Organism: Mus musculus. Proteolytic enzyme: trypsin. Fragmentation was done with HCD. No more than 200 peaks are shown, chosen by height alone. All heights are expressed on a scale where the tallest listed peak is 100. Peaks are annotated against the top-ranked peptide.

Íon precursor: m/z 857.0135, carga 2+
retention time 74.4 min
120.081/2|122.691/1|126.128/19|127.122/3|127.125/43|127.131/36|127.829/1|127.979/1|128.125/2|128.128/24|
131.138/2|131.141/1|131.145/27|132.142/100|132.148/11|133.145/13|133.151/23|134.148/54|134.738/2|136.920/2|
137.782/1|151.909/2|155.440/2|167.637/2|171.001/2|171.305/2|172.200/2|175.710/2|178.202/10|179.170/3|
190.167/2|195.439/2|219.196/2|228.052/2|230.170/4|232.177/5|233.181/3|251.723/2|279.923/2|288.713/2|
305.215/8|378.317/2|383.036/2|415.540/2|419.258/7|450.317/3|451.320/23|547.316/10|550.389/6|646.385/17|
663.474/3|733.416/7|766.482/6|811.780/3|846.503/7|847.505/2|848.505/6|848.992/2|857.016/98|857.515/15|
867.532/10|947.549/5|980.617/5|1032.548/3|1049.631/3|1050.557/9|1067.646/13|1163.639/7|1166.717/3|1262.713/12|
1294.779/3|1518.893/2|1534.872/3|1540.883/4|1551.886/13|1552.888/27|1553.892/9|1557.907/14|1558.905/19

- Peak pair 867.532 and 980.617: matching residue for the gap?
  The spacing of 113.085 matches leucine or isoleucine (L/I), whose residue mass is 113.084.

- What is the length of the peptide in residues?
  Length: 10 residues.

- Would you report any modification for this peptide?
  Yes. Modification entry: a TMTpro tag on the N-terminus and a TMTpro tag on K10.

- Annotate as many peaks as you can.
  y1 +K[+304.2071] 451.32
y2 +V 550.39
y3 +L 663.47
y4 +C 766.48
y5 +T 867.53
y6 +L 980.62
y7 +S 1067.65
y8 +V 1166.72
y9 +Q 1294.78
b1 +[+304.2071]-N 419.26
b2 +Q 547.32
b3 +V 646.39
b4 +S 733.42
b5 +L 846.50
b6 +T 947.55
b7 +C 1050.56
b8 +L 1163.64
b9 +V 1262.71
y7-H2O 1049.63
b7-H2O 1032.55
p-NH3 2+ 848.51
p 2+ 857.02
tag ion 305.22
tag reporter 126.13
tag reporter 127.12
tag reporter 127.13
tag reporter 127.13
tag reporter 128.13
tag reporter 128.13
tag reporter 131.14
tag reporter 131.14
tag reporter 131.15
tag reporter 132.14
tag reporter 132.15
tag reporter 133.15
tag reporter 133.15
tag reporter 134.15
b5 M+1 847.51
p 2+ M+1 857.52

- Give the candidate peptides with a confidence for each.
  [+304.2071]-NQVSLTCLVK[+304.2071] - secure, 99%

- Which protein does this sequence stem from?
  Anti-dectin-1 15E2 heavy chain (A0A097PUH2), residues 381 to 390 (other genes whose proteins hold it: 4).

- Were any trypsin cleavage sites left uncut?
  It has none.

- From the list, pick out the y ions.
  y1, y2, y3, y4, y5, y6, y7, y8 and y9.